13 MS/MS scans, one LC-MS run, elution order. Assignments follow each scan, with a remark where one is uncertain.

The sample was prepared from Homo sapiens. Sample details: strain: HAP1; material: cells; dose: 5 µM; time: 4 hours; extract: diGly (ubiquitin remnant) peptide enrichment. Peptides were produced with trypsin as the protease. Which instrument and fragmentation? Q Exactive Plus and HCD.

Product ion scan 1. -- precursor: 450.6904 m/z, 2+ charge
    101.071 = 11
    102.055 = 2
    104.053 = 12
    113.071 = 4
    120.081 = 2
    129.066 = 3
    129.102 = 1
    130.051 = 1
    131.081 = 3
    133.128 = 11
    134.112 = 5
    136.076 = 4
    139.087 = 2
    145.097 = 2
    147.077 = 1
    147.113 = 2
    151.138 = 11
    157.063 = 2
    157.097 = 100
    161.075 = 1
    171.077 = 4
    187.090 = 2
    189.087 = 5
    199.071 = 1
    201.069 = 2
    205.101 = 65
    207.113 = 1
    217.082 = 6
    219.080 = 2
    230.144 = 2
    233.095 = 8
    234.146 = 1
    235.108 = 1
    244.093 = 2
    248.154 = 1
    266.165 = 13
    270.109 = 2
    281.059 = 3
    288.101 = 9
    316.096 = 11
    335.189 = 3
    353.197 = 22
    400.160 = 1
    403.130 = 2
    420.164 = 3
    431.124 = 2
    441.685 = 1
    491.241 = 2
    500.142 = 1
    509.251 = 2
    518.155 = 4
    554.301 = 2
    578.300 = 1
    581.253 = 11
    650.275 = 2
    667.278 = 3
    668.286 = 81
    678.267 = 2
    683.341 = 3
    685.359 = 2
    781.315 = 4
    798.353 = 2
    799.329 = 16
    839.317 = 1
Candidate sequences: {"TMSC[+125.0477]SDK[+4.0251]": 0.90}
Explained peaks:
y5 668.286
a2 205.101
y3 353.197
y6 799.329
y2 266.165
immonium M 104.053
y4 581.253
y1 151.138
y1-H2O 133.128
internal SC[+125.0477] 316.096
internal SC[+125.0477]-CO 288.101
b2 233.095
y1-NH3 134.112
internal SC[+125.0477]SD 518.155
y6-H2O 781.315
y3-H2O 335.189
y5-H2O 650.275
internal MS-H2O 201.069
internal SC[+125.0477]S 403.130
internal MS 219.080
internal C[+125.0477]SD 431.124
prec-H2O++ 441.685
y2-H2O 248.154

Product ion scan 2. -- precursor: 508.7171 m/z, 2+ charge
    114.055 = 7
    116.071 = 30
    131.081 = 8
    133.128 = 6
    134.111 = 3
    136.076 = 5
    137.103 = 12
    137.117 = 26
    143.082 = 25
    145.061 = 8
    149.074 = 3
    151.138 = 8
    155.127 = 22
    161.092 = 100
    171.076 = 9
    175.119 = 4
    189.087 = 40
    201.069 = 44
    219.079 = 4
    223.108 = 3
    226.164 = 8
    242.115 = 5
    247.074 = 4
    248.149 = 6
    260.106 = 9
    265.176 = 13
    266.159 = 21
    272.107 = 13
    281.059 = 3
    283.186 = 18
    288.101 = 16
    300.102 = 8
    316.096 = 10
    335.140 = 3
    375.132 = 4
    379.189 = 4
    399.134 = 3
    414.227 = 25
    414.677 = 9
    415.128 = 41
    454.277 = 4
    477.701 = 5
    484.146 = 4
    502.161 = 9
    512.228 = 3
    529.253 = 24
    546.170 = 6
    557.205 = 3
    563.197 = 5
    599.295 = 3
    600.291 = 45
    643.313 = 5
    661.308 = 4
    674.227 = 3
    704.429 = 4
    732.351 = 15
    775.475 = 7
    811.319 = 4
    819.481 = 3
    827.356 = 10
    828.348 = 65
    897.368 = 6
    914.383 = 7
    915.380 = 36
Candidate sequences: {"TSC[+125.0477]ADMQK[+8.0142]": 0.90}
Explained peaks:
a2 161.092
y6 828.348
y5 600.291
internal C[+125.0477]AD 415.128
b2 189.087
y7 915.380
y1-H2O 137.117
y3 414.227
y4 529.253
y1 155.127
y2-NH3 266.159
y2 283.186
internal SC[+125.0477]-CO 288.101
internal C[+125.0477]A-CO 272.107
y2-H2O 265.176
internal SC[+125.0477] 316.096
internal MQ 260.106
internal SC[+125.0477]AD 502.161
y6++ 414.677
b2-H2O 171.076
internal C[+125.0477]A 300.102
y7-H2O 897.368
internal C[+125.0477]ADM 546.170
y6-NH3 811.319
internal DM-CO 219.079
internal DM 247.074
internal DMQ 375.132
b3-H2O 399.134
y4-NH3 512.228

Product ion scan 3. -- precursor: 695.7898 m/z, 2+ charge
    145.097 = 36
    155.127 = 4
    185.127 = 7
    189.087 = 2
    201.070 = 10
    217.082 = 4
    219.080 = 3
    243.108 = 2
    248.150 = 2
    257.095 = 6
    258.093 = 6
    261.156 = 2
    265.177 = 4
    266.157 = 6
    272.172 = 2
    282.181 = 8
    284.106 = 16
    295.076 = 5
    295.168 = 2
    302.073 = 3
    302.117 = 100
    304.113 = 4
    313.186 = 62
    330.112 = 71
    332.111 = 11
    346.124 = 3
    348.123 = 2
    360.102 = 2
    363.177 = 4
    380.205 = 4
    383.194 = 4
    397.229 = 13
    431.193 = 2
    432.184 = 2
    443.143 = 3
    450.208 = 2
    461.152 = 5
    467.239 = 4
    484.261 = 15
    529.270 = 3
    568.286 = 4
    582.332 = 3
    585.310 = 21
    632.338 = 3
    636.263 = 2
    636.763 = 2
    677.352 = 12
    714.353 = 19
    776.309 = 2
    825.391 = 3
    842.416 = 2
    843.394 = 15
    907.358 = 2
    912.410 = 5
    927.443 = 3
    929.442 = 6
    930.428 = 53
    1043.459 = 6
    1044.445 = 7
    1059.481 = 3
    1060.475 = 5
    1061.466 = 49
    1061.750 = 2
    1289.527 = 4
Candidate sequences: {"TC[+125.0477]MSEETSNQK[+8.0142]": 0.90}
Explained peaks:
a2 302.117
b2 330.112
y8 930.428
y9 1061.466
y5 585.310
y6 714.353
y7 843.394
y4 484.261
y3 397.229
internal C[+125.0477]M-CO 332.111
internal MS-H2O 201.070
y9-NH3 1044.445
y9-H2O 1043.459
y2-NH3 266.157
y8-H2O 912.410
b3 461.152
y1 155.127
y5-NH3 568.286
internal SE 217.082
y2-H2O 265.177
y4-NH3 467.239
y10 1289.527
y3-NH3 380.205
internal SEE 346.124
internal MS 219.080
b3-H2O 443.143
y7-H2O 825.391
internal C[+125.0477]M 360.102
internal MSE 348.123
internal NQ 243.108
y10-H2O++ 13C 636.763
internal TS 189.087
y10-H2O++ 636.263

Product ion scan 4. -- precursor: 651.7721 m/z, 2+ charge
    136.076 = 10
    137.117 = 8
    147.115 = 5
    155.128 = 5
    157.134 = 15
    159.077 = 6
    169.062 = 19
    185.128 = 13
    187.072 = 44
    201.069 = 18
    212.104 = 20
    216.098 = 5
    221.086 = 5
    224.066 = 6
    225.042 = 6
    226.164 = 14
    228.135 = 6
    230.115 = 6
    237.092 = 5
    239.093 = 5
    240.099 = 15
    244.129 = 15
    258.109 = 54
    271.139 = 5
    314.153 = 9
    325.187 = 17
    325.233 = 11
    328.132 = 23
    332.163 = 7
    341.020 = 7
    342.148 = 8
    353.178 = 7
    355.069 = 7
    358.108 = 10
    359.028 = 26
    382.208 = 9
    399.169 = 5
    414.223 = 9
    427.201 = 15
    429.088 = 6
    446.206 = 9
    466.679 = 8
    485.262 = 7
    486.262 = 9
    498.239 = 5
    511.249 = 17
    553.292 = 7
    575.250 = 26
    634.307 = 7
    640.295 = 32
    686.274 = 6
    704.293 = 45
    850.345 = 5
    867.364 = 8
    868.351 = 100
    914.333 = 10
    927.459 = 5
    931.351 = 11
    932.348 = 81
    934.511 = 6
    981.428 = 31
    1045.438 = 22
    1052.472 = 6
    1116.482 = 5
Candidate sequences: {"EGALC[+125.0477]EENM[+15.9949]R[+10.0083]": 0.90}
Explained peaks:
y6-CH4SO 868.351
y6 932.348
b3 258.109
y5 704.293
b2 187.072
y5-CH4SO 640.295
y4 575.250
y7 1045.438
b2-H2O 169.062
y4-CH4SO 511.249
b3-H2O 240.099
y1 185.128
y6-H2O 914.333
y3-CH4SO 382.208
y2-H2O 314.153
y3 446.206
y6++ 466.679
y2 332.163
b4-H2O 353.178
y8-CH4SO 1052.472
y5-H2O 686.274
a3 230.115
a2 159.077
y8 1116.482

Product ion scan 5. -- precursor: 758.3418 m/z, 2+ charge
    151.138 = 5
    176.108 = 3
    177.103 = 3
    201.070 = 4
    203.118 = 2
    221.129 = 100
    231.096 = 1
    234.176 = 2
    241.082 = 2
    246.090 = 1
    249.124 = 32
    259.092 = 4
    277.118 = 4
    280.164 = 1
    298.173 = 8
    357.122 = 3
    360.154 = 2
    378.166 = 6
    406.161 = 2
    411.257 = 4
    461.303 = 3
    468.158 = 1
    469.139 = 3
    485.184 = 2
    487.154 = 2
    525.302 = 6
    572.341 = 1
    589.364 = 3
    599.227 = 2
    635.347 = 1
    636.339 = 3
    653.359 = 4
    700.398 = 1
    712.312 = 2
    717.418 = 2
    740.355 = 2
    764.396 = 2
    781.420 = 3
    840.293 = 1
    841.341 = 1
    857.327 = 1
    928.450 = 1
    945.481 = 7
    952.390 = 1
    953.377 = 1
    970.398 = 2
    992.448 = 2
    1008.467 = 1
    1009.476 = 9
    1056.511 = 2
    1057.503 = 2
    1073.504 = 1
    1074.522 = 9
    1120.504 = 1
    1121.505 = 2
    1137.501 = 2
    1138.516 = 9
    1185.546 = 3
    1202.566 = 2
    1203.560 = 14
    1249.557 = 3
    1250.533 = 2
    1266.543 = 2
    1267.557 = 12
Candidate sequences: {"TFEEC[+125.0477]QQNLM[+15.9949]K[+4.0251]": 0.90}
Explained peaks:
a2 221.129
b2 249.124
y9-CH4SO 1203.560
y9 1267.557
y8 1138.516
y7 1009.476
y8-CH4SO 1074.522
y2 298.173
y7-CH4SO 945.481
b3 378.166
y4 525.302
y1 151.138
internal FE 277.118
y3 411.257
internal EE 259.092
y5 653.359
internal C[+125.0477]Q 357.122
y6 781.420
y5-CH4SO 589.364
y4-CH4SO 461.303
y5-NH3 636.339
y9-H2O 1249.557
y9-NH3 1250.533
y2-CH4SO 234.176
y6-NH3 764.396
internal EE-H2O 241.082
internal C[+125.0477]QQ 485.184
internal FEE 406.161
y7-NH3 992.448
b3-H2O 360.154
y6-CH4SO 717.418
internal C[+125.0477]QQN 599.227
y8-H2O 13C 1121.505
internal EE-CO 231.096
y8-H2O 1120.504
y2-H2O 280.164

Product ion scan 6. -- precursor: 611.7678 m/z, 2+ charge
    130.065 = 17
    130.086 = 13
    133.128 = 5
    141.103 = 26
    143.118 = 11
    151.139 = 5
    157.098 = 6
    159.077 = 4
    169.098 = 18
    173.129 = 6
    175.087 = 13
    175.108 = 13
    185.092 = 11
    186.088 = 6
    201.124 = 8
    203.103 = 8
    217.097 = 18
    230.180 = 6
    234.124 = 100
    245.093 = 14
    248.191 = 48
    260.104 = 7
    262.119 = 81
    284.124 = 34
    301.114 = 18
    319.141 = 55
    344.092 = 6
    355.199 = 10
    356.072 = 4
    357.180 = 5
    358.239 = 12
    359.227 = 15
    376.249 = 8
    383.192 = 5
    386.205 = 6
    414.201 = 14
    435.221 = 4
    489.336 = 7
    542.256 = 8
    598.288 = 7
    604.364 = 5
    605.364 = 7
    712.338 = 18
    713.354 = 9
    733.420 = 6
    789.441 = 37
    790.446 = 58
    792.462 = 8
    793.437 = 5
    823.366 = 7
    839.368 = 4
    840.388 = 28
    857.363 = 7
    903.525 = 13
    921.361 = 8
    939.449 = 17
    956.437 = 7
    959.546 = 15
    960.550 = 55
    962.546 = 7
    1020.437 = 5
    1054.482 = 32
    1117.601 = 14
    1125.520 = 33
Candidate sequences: not identified

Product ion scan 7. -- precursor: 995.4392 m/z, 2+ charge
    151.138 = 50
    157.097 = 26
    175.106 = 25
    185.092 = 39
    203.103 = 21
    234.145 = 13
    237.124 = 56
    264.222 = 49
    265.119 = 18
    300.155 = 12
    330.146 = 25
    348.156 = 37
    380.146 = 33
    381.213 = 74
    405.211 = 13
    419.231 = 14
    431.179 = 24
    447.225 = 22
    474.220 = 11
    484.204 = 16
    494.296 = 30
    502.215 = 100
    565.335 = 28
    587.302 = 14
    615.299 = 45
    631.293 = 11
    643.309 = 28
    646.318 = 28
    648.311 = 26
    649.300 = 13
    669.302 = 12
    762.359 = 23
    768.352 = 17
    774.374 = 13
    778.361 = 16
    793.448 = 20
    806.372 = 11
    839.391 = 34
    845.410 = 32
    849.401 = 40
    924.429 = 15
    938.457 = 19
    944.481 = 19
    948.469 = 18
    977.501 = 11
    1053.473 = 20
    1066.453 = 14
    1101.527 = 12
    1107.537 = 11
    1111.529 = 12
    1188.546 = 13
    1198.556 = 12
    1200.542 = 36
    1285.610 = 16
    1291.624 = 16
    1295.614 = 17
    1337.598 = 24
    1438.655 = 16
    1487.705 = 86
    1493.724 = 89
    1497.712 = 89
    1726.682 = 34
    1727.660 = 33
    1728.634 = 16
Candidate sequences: {"TYDATTHFETTC[+125.0477]DDIK[+4.0251]": 0.90}
Explained peaks:
a2 237.124
y1 151.138
y2 264.222
y9 1200.542
b3 380.146
y10 1337.598
y8 1053.473
b2 265.119
y11 1438.655
y7 924.429
b9 1066.453
y10++ 669.302

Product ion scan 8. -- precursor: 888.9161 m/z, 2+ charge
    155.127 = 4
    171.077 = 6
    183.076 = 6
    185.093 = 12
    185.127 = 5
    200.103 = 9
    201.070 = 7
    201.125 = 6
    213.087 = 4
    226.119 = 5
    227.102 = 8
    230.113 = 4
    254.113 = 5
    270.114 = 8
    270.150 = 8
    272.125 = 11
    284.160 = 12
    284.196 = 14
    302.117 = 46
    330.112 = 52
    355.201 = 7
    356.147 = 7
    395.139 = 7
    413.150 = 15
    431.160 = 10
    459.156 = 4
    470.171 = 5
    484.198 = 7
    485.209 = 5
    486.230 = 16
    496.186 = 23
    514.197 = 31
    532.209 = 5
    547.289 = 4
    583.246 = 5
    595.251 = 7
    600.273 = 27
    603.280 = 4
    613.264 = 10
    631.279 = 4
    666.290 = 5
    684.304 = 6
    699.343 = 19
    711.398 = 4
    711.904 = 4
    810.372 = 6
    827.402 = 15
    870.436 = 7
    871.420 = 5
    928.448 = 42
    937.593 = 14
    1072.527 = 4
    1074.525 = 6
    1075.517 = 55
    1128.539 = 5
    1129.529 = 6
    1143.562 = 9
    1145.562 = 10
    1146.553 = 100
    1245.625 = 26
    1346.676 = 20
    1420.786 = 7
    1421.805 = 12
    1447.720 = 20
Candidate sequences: {"TC[+125.0477]TTVAFTQVNSEDK[+8.0142]": 0.90}
Explained peaks:
y10 1146.553
y9 1075.517
b2 330.112
a2 302.117
y8 928.448
b4-H2O 514.197
y5 600.273
y11 1245.625
y12 1346.676
y13 1447.720
y6 699.343
y4 486.230
y7 827.402
b3-H2O 413.150
b3 431.160
b5-H2O 613.264
internal TV 201.125
b6-H2O 684.304
y7-NH3 810.372
y10-NH3 1129.529
y5-NH3 583.246
y10-H2O 1128.539
b4 532.209
y1 155.127
internal TQ 230.113
b5 631.279
a5 603.280

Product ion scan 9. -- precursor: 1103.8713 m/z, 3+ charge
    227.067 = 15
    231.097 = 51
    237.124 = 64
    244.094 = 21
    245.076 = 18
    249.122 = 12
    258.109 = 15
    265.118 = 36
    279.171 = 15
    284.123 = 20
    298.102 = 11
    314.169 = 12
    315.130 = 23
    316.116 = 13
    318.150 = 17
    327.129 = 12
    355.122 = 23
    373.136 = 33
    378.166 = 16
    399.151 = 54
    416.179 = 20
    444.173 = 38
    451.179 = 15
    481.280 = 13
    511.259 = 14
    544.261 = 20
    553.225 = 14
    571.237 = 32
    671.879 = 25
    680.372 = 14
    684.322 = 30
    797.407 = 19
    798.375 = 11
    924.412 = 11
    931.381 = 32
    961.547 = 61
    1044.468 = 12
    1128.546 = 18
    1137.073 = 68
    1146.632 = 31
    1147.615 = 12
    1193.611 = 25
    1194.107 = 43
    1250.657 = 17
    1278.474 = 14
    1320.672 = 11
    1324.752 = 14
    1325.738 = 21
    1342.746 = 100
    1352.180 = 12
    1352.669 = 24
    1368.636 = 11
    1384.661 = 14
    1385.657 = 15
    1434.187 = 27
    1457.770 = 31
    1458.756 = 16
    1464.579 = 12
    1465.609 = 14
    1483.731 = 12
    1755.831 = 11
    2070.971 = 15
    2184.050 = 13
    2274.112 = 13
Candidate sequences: {"TEFTQGM(ox)ILPTMNGESVDPVGQPALK(+8)TEER(+10)": 0.90}
Precursor mass error: -3.1 ppm
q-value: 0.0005
Explained peaks:
y12 1342.746
y21++ 1137.073
y8 961.547
b2 231.097
y22++ 13C 1194.107
y10 1146.632
y13 1457.770
b27++ 1434.187
y22++ 1193.611
y12++ 671.879
y12-NH3 1325.738
y4 544.261
y21-NH3++ 1128.546
internal GM(ox)I 318.150
b3 378.166
y12-H2O 1324.752
y5 680.372
y8++ 481.280
y2 314.169
y25++ 1352.180
b8 924.412

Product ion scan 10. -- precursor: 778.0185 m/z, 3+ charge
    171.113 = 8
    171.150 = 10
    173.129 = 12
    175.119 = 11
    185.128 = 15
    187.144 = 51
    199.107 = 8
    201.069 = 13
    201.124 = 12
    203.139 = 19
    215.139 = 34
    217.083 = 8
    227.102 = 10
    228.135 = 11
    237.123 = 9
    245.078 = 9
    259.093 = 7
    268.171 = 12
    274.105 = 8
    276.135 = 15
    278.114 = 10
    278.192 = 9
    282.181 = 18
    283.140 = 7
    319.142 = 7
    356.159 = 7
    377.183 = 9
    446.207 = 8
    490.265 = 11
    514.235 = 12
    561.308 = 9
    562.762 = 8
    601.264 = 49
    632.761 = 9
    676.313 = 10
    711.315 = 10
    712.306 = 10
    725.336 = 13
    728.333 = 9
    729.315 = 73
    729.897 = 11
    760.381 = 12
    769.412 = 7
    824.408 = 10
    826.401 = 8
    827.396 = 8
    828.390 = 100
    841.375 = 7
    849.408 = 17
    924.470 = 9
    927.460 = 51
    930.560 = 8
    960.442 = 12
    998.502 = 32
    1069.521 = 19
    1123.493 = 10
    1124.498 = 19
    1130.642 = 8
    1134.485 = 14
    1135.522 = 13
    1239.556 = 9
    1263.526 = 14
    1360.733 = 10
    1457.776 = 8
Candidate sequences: {"TLFQAC[+125.0477]TDEEAAVVQSC[+125.0477]TR[+10.0083]": 0.90}
Explained peaks:
y6 828.390
y5 729.315
a2 187.144
y7 927.460
y4 601.264
b2 215.139
y8 998.502
y9 1069.521
y1 185.128
internal FQ 276.135
b10 1263.526
b9 1134.485
y3 514.235
internal VQ 228.135
b4 490.265
y5-NH3 712.306
y5-H2O 711.315
internal DE 245.078
b5 561.308
internal AV 171.113
internal TD 217.083
internal EE 259.093
y5-H2O++ 356.159

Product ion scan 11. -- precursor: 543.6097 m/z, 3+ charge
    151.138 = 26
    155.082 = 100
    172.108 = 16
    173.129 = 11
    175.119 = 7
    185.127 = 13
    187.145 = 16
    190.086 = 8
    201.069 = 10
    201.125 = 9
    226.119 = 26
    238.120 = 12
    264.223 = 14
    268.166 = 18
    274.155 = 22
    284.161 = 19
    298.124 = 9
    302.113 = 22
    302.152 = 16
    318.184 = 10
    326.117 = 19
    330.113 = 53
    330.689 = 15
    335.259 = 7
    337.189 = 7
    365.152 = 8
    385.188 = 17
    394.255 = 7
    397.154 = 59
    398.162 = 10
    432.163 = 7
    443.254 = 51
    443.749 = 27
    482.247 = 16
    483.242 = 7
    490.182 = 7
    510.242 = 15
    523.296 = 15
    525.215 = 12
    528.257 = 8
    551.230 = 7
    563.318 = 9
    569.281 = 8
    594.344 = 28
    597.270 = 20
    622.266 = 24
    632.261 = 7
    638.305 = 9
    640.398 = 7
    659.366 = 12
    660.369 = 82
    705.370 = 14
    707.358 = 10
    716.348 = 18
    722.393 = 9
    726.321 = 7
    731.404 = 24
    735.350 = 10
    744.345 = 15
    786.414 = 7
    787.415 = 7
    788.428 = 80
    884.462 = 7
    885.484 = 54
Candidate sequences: {"TC[+125.0477]LPGFPGAPC[+125.0477]AIK[+4.0251]": 0.90}
Explained peaks:
y5 660.369
y7 788.428
internal APC[+125.0477] 397.154
y8 885.484
b2 330.113
y1 151.138
internal PGA 226.119
internal PGAPC[+125.0477]A 622.266
y6 731.404
b5 597.270
internal LPG 268.166
a6 716.348
internal PGF 302.152
internal PC[+125.0477]AI 510.242
y5++ 330.689
b6 744.345
y2 264.223
y4 563.318
internal PGAPC[+125.0477] 551.230
b6-H2O 726.321
y3 335.259

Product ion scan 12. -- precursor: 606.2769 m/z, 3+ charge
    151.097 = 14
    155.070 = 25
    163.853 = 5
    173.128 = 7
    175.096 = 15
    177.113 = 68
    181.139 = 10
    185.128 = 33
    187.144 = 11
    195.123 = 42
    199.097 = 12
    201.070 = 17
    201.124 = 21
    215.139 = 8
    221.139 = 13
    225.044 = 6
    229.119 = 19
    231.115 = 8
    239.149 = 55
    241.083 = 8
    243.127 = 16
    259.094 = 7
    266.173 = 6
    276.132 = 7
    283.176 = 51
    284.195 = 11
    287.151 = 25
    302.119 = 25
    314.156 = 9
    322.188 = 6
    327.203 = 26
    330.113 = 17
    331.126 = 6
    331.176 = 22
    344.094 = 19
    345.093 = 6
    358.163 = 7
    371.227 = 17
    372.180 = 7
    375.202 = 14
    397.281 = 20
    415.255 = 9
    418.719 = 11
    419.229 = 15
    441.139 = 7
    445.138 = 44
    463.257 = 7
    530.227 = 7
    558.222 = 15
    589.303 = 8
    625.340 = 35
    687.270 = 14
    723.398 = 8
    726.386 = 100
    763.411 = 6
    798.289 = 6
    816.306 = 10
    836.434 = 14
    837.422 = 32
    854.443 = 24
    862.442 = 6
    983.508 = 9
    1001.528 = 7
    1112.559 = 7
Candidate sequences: {"TC[+125.0477]DLEEFQTC[+125.0477]LVR[+10.0083]": 0.90}
Explained peaks:
y5 726.386
b3 445.138
y4 625.340
y1 185.128
y6-NH3 837.422
a2 302.119
y6 854.443
y3 397.281
b2 330.113
b4 558.222
y6-H2O 836.434
b5 687.270
y6-H2O++ 418.719
y2 284.195
b6 816.306
y7-H2O 983.508
a4 530.227
internal LEE 372.180
internal DLE 358.163
y7 1001.528
y8-H2O 1112.559
b6-H2O 798.289

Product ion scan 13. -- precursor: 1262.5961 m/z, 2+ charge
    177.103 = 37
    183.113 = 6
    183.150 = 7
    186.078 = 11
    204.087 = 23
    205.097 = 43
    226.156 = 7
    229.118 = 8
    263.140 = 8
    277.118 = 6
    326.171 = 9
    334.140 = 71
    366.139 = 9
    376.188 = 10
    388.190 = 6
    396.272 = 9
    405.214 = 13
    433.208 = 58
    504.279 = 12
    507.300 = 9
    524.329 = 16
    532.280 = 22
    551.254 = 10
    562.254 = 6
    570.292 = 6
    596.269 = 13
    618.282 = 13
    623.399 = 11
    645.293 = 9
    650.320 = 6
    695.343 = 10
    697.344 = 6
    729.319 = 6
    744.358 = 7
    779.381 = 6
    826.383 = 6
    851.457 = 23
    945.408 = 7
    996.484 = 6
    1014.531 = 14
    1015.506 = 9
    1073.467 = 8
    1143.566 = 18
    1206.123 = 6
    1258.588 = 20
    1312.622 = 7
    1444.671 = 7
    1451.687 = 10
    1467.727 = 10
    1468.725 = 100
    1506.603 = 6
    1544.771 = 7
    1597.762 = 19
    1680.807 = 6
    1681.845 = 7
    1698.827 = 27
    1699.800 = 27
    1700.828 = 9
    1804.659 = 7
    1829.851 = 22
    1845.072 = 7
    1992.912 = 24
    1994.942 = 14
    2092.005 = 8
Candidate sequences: {"GFEVVYMTEPIDEYC[+125.0477]VQQLK[+8.0142]": 0.90}
Explained peaks:
y11 1468.725
b3 334.140
b4 433.208
b2 205.097
a2 177.103
y13 1698.827
y15 1992.912
y6 851.457
b5 532.280
y14 1829.851
y9 1258.588
y12 1597.762
y8 1143.566
y4 524.329
y7 1014.531
internal PIDEY 618.282
a4 405.214
y5 623.399
y11-NH3 1451.687
internal FEV 376.188
b6 695.343
y4-NH3 507.300
y3 396.272
internal PID 326.171
internal EV 229.118
internal VY 263.140
y16 2092.005
internal FE 277.118
y13-H2O 1680.807
b7 826.383